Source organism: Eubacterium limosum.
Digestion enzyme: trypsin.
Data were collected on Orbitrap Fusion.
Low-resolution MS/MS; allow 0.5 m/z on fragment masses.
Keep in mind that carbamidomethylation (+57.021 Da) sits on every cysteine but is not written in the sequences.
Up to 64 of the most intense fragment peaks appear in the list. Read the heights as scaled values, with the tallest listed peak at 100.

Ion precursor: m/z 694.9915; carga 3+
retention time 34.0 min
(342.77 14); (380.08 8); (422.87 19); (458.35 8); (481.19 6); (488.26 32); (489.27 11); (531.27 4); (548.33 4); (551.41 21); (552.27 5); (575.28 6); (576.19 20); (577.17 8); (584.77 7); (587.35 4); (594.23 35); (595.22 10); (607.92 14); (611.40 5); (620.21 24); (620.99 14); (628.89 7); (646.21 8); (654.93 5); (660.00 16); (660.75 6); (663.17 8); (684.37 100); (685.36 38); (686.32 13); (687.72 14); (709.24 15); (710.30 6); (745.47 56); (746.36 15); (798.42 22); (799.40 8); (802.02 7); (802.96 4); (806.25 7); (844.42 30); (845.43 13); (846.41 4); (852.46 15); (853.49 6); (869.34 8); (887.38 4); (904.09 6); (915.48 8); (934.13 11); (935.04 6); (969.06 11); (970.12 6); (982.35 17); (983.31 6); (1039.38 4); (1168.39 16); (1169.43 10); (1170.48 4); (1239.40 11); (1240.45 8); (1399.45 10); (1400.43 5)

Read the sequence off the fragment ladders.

Given a precursor m/z of 694.9915 and a charge of 3+, the neutral mass equals 2081.953 Da.

y series, read from the C-terminus, starting from water plus a proton (19.018):
y? 488.26: +469.24 = a gap, left open
y? 587.35: +99.09 = V
y? 684.37: +97.02 = P
y? 844.42: +160.05 = C(+57.02)
y? 915.48: +71.06 = A
Between the last y ion and the whole peptide (MH+): 1167.48 = a gap, left open

With a proton (1.007) as the starting point, the b ladder from the N-terminus reads:
b? 380.08: +379.07 = a gap, left open
b? 481.19: +101.11 = T
b? 594.23: +113.04 = L/I
b? 709.24: +115.01 = D
b? 869.34: +160.10 = C(+57.02)
b? 982.35: +113.01 = L/I
b? 1039.38: +57.03 = G
b? 1168.39: +129.01 = E
b? 1239.40: +71.01 = A
b? 1399.45: +160.05 = C(+57.02)

What the steps support is {379.07}TLDCLGEACPV{469.24}; they leave the rest open. Mass does not tell L from I, so L stands for either.

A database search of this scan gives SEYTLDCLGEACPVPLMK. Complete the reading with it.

379.07 = SEY (calculated 379.138)
469.24 = PLMK (calculated 469.272)
Peptide mass: 2081.947 Da (calculated).

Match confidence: confident
Fragment annotation: [(488.26, "y(4)"), (587.35, "y(5)"), (684.37, "y(6)"), (342.77, "y(6)^2"), (844.42, "y(7)"), (422.87, "y(7)^2"), (915.48, "y(8)"), (458.35, "y(8)^2"), (551.41, "y(10)^2"), (607.92, "y(11)^2"), (687.72, "y(12)^2"), (745.47, "y(13)^2"), (802.02, "y(14)^2"), (852.46, "y(15)^2"), (934.13, "y(16)^2"), (380.08, "b(3)"), (481.19, "b(4)"), (594.23, "b(5)"), (709.24, "b(6)"), (869.34, "b(7)"), (982.35, "b(8)"), (1039.38, "b(9)"), (1168.39, "b(10)"), (584.77, "b(10)^2"), (1239.40, "b(11)"), (620.21, "b(11)^2"), (1399.45, "b(12)"), (798.42, "b(14)^2"), (969.06, "b(17)^2"), (611.40, "b(11)-18^2"), (489.27, "y(4) 13C"), (595.22, "b(5) 13C"), (685.36, "y(6) 13C"), (710.30, "b(6) 13C"), (845.43, "y(7) 13C"), (983.31, "b(8) 13C"), (1169.43, "b(10) 13C"), (1240.45, "b(11) 13C"), (1400.43, "b(12) 13C")]